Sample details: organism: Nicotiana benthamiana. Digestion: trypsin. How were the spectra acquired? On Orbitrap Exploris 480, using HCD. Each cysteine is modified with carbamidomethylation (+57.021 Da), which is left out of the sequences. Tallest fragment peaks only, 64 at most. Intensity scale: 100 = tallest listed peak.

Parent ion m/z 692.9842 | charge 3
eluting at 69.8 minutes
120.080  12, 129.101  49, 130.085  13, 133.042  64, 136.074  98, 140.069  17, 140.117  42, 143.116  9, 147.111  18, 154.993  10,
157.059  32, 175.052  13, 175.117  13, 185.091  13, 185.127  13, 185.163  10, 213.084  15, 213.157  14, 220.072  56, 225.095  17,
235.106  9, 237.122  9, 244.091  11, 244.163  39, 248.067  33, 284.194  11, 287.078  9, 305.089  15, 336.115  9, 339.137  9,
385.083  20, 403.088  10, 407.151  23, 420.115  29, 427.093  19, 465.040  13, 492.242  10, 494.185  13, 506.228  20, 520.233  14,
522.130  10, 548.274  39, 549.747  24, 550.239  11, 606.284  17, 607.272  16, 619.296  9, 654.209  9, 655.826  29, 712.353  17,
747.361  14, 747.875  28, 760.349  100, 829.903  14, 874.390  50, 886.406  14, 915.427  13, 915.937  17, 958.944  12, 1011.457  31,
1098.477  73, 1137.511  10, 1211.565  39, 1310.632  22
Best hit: CSGDYAIVISHNPDNGTTR, probability 99%
Intensity explained: 68% | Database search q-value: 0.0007 | Precursor neutral mass: 2075.931 Da
Assigned peaks: 133.042 = a1 | 136.074 = imm. Y | 175.117 = y1 | 185.091 = internal-PD-CO | 185.127 = internal-AI | 185.163 = internal-IV-CO | 213.084 = internal-PD | 213.157 = internal-IV | 220.072 = a2 | 225.095 = internal-SH | 235.106 = internal-YA | 248.067 = b2 | 284.194 = internal-AIV | 287.078 = b3-H2O | 305.089 = b3 | 336.115 = internal-GDY | 339.137 = internal-SHN | 407.151 = internal-GDYA | 420.115 = b4 | 506.228 = y9++ | 548.274 = y5 | 549.747 = y10++ | 606.284 = y11++ | 654.209 = b6 | 655.826 = y12++ | 712.353 = y13++ | 747.875 = y14++ | 760.349 = y7 | 874.390 = y8 | 915.427 = y17++ | 915.937 = y17++ isotope | 958.944 = y18++ | 1011.457 = y9 | 1098.477 = y10 | 1211.565 = y11 | 1310.632 = y12